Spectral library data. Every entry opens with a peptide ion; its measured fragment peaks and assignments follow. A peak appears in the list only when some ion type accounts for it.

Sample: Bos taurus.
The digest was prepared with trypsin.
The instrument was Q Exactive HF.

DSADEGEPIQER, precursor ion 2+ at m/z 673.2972
175.071 (213) [a_2]
175.119 (287) [y_1]
187.071 (103) [int AD]
203.066 (132) [b_2]
245.077 (176) [int DE]
256.092 (372) [b_3-H2O]
304.161 (956) [y_2]
389.131 (119) [b_4]
642.356 (999) [y_5]
957.460 (161) [y_8]
1072.497 (187) [y_9]
Estimated confidence: 99%

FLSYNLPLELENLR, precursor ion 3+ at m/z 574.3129
120.081 (966) [immonium F]
136.076 (185) [immonium Y]
158.093 (65) [y_1-NH3]
175.119 (314) [y_1]
183.149 (404) [int LP-CO]
200.139 (145) [int NL-CO]
201.124 (93) [int LS]
211.144 (253) [int LP]
215.139 (88) [int LE-CO]
223.107 (164) [int SY-CO]
228.133 (96) [int NL]
233.165 (549) [a_2]
243.134 (110) [int LE]
251.102 (129) [int SY]
261.160 (209) [b_2]
278.114 (113) [int YN]
288.204 (103) [y_2]
340.186 (233) [int PLE]
347.135 (60) [int SYN-H2O]
348.190 (79) [b_3]
365.145 (358) [int SYN]
385.219 (70) [y_3-NH3]
402.246 (370) [y_3]
478.226 (104) [int LSYN]
483.271 (77) [y_8-H2O(2+)]
492.278 (334) [y_8(2+)]
513.281 (75) [y_4-H2O]
531.289 (548) [y_4]
607.285 (95) [b_5-H2O]
608.276 (79) [b_5-NH3]
625.292 (214) [b_5]
644.371 (971) [y_5]
720.369 (117) [b_6-H2O]
721.358 (135) [b_6-NH3]
738.383 (284) [b_6]
755.404 (167) [y_6-H2O]
773.412 (999) [y_6]
886.495 (386) [y_7]
983.551 (883) [y_8]
Estimated confidence: 99%

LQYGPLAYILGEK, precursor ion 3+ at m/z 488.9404
129.102 (195) [y_1-H2O]
130.086 (129) [y_1-NH3]
136.075 (999) [immonium Y]
147.113 (272) [y_1]
171.113 (85) [int LG]
183.150 (70) [int PL-CO]
199.180 (126) [int IL-CO]
207.113 (160) [int AY-CO]
211.143 (58) [int PL]
227.175 (66) [int IL]
235.108 (113) [int AY]
242.150 (134) [b_2]
249.159 (217) [int YI-CO]
258.142 (60) [y_2-H2O]
276.157 (101) [y_2]
277.154 (98) [int YI]
300.156 (86) [int LGE]
333.175 (484) [y_3]
339.201 (64) [int GPLA]
348.191 (75) [int LAY]
446.260 (791) [y_4]
462.234 (229) [b_4]
542.257 (147) [b_5-NH3]
559.349 (434) [y_5]
672.377 (84) [b_6]
722.407 (396) [y_6]
743.409 (109) [b_7]
793.439 (350) [y_7]
Estimated confidence: 99%

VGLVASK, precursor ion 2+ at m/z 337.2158
72.081 (582) [immonium V]
84.081 (54) [immonium K-NH3]
86.097 (999) [immonium L/I]
129.102 (102) [a_2]
130.086 (43) [y_1-NH3]
143.118 (29) [int GL-CO]
147.113 (100) [y_1]
157.097 (49) [b_2]
171.113 (32) [int GL]
185.165 (41) [int LV-CO]
213.160 (15) [int LV]
216.135 (12) [y_2-H2O]
234.144 (50) [y_2]
270.180 (35) [b_3]
305.182 (71) [y_3]
341.218 (10) [int GLVA]
404.249 (64) [y_4]
517.334 (38) [y_5]
574.355 (164) [y_6]
Estimated confidence: 99%